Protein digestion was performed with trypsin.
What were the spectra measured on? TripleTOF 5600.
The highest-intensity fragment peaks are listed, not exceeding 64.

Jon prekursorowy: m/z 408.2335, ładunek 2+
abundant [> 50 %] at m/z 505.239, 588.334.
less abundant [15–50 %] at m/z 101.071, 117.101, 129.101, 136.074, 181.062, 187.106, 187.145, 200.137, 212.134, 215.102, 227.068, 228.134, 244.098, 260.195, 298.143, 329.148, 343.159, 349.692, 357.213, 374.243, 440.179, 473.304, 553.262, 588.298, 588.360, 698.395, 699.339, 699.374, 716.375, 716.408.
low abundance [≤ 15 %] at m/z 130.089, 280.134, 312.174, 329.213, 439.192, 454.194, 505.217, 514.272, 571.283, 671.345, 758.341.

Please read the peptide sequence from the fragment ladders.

The precursor ion (m/z 408.2335, charge 2+) has a neutral mass of 814.452 Da.

We read the y series from the C-terminus, starting from water plus a proton (19.018):
y2 260.195: +241.177 = a gap that could be K + L/I
y3 374.243: +114.048 = N
y4 473.304: +99.061 = V
y5 588.334: +115.030 = D
y6 716.408: +128.074 = Q
Difference between MH+ and the last y ion: 99.05 = V

b ions read from the N-terminal end; the starting point is a proton (1.007):
b2 228.134: +227.127 = a gap that could be A + R, or L/I + N, or Q + V
b3 343.159: +115.025 = D

Reading, N- to C-terminus: VQDVN(241.177 Da) (unresolved stretches are given as masses).

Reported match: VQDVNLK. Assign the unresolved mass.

LK weighs 241.179, for the gap of 241.177.
Peptide mass: 814.455 Da (calculated).

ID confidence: 0.99
Matched peaks:
- 101.07: imm(Q)
- 129.10: y1-H2O
- 130.09: y1-NH3
- 200.14: a2
- 228.13: b2
- 260.20: y2
- 329.15: DVN internal
- 343.16: b3
- 349.69: y6-H2O²⁺
- 357.21: y3-NH3
- 374.24: y3
- 473.30: y4
- 588.33: y5
- 698.40: y6-H2O
- 699.37: y6-NH3
- 716.41: y6